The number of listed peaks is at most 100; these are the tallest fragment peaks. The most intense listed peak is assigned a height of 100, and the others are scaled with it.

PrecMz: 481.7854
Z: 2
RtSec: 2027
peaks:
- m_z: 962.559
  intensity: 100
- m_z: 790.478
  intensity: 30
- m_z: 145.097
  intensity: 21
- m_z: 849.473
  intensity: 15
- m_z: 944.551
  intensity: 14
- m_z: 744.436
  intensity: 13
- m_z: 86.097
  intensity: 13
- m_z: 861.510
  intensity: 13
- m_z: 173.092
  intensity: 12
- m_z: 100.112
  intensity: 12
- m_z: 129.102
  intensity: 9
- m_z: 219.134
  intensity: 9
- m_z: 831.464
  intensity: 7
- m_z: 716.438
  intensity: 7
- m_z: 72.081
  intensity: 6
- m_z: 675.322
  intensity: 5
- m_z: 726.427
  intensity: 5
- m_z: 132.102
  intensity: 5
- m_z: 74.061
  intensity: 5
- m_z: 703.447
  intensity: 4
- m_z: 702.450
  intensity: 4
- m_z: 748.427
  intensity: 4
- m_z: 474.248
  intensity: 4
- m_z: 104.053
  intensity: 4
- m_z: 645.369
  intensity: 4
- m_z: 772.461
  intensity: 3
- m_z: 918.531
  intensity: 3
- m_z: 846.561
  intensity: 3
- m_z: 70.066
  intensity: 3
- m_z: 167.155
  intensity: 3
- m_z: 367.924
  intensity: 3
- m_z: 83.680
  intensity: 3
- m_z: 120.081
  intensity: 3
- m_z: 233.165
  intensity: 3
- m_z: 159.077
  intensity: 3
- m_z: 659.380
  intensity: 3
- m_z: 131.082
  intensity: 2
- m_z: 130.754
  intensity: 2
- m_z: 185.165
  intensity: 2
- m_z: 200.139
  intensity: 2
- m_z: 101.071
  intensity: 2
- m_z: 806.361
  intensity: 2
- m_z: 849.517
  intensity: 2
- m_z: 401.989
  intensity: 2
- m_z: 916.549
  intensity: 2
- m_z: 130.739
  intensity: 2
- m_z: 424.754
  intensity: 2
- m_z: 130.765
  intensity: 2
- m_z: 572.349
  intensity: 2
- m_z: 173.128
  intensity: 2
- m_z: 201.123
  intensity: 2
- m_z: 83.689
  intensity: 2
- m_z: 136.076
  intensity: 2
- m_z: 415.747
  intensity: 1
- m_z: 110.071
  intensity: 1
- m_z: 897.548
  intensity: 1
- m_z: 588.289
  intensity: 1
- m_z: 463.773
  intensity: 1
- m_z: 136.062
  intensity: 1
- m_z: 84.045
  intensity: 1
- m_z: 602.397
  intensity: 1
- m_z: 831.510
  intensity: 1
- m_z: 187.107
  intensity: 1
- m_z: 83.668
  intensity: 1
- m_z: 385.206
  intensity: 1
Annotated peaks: 72.081: Imm-V, 74.061: a(1), 86.097: Imm-L/I, 132.102: y(1), 145.097: a(2), 173.092: b(2), 201.123: y(2)-H2O, 219.134: y(2), 602.397: y(5), 645.369: b(6), 703.447: y(6), 716.438: a(7), 726.427: b(7)-H2O, 744.436: b(7), 772.461: y(7)-H2O, 790.478: y(7), 831.464: b(8), 861.510: y(8), 962.559: precursor
Top candidate: TASTRKVSL, secure
PTMs: none | Elemental formula: C40H75N13O14 | Error: +0.6 ppm | Cleavages seen: 7 of 8 | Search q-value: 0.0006 | Protein match: Cystic fibrosis transmembrane conductance regulator (CFTR, P13569) | Residues: 788-796 | Organism: Homo sapiens | Observed mass: 961.556 Da
Probably mixed in: SAMSNPRAM (2+, m/z 482.72): 159.077: b(2), 474.248: y(4), 588.289: y(5), 675.322: y(6), 806.361: y(7)

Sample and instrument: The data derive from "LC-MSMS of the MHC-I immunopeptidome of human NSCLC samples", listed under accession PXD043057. Sampled organism(s): Homo sapiens. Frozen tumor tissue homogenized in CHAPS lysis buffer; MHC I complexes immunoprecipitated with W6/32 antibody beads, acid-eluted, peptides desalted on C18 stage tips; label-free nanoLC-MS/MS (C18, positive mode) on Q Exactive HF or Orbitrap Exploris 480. The sample: material: lung tumor tissue; clinical group: non-small cell lung carcinoma; extract: MHC class I immunoprecipitation (W6/32), eluted peptides. These are peptides measured without any protease digest.